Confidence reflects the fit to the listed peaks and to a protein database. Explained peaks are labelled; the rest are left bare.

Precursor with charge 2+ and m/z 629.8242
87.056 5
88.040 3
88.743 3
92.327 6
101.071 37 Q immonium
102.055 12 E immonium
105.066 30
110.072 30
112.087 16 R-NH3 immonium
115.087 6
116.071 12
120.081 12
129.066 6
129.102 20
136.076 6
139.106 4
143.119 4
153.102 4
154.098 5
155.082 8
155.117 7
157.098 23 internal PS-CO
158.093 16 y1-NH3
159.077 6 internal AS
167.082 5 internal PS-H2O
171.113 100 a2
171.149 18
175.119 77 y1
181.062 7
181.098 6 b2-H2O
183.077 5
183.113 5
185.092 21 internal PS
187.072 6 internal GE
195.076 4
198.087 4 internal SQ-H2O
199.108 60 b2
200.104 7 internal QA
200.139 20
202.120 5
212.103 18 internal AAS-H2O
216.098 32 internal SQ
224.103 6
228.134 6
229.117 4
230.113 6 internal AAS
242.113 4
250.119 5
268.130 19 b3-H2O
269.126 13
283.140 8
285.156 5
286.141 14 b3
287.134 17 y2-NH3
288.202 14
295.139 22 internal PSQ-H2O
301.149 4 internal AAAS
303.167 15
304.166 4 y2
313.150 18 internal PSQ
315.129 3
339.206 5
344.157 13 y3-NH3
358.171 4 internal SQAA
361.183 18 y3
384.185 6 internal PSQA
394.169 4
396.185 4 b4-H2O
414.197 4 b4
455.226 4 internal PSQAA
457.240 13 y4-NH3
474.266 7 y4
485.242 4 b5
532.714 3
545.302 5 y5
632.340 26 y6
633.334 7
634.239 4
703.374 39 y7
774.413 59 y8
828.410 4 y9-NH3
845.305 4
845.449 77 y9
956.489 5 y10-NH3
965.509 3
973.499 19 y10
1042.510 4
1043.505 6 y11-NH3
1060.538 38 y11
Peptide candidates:
1) TPSQAAASAIGER, high, 99%
Elemental formula: C51H87N17O20; Calculated monoisotopic mass: 1257.6313 Da; Mass error: +2.0 ppm; Share of listed intensity explained: 72%; Bonds covered: 11 of 12

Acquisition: Protein digestion was performed with trypsin. Ions fragmented via HCD.